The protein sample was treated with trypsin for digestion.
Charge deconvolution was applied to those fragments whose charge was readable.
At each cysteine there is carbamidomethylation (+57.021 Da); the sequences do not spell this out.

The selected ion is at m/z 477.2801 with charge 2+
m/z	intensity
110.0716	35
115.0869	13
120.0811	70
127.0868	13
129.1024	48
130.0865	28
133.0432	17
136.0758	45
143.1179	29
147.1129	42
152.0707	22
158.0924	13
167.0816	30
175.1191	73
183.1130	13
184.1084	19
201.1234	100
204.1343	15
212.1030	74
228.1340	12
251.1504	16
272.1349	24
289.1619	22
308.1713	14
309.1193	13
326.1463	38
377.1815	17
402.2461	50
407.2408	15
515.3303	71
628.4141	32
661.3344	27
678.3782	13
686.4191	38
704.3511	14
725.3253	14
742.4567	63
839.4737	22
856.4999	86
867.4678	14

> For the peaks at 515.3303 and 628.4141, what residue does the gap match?
The residue matching the gap of 113.0838 is leucine or isoleucine (L/I), residue mass 113.0841.

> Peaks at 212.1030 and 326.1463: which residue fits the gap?
The peaks are 114.0433 apart, matching asparagine (N) with residue mass 114.0429.

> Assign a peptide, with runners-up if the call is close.
PNNLLINR (prob. 0.99)

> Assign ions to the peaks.
* 856.4999 = y7
* 212.1030 = b2
* 175.1191 = y1
* 515.3303 = y4
* 742.4567 = y6
* 402.2461 = y3
* 326.1463 = b3
* 628.4141 = y5
* 272.1349 = y2-17
* 289.1619 = y2
* 839.4737 = y7-17
* 184.1084 = a2
* 158.0924 = y1-17
* 309.1193 = b3-17
* 228.1340 = internal NL

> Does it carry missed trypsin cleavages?
Zero.

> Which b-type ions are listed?
b2 and b3.

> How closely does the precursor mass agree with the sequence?
The m/z calculates to 477.2800, so the error is +0.2 ppm.